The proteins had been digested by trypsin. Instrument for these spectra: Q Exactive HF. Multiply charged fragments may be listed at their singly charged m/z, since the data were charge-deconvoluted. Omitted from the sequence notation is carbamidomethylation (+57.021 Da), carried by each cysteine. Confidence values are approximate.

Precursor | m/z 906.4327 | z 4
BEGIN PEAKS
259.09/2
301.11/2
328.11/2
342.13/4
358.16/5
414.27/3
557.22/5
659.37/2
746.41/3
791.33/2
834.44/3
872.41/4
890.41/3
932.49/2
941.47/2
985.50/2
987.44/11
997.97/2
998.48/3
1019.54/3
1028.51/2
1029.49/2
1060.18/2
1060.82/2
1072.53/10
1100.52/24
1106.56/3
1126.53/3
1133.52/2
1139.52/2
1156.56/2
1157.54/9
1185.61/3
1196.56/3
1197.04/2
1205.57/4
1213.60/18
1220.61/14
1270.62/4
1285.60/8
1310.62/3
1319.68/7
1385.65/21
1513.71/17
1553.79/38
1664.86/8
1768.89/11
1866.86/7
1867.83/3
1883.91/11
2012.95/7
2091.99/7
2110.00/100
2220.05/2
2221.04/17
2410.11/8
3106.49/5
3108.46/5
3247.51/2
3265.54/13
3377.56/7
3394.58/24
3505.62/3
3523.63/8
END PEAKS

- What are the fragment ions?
  414.27: y4, 659.37: y7, 746.41: y8, 1019.54: y11, 1106.56: y12, 1220.61: y13, 1319.68: y14, 1553.79: y16, 1768.89: y18, 1883.91: y19, 2012.95: y20, 2110.00: y21, 2410.11: y24, 1205.57: y24++, 1060.18: y31+++, 3265.54: y32, 3394.58: y33, 3523.63: y34, 358.16: b3, 872.41: b8, 987.44: b9, 1100.52: b10, 1213.60: b11, 1270.62: b12, 1385.65: b13, 1513.71: b14, 1866.86: y19-NH3, 997.97: y20-H2O++, 2091.99: y21-H2O, 2220.05: y22-H2O, 2221.04: y22-NH3, 1197.04: y24-NH3++, 3247.51: y32-H2O, 3377.56: y33-NH3, 3505.62: y34-H2O, 1072.53: a10, 1185.61: a11, 259.09: internal EE, 301.11: internal GDQ, 342.13: internal PED, 557.22: internal PEDSQ

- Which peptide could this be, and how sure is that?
  VEESAAERDLIGDQPEDSQPHVNSSVSSSSAGLPK
Estimated probability: 99%

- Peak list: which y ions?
  y4, y7, y8, y11, y12, y13, y14, y16, y18, y19, y20, y21, y24, y31, y32, y33 and y34.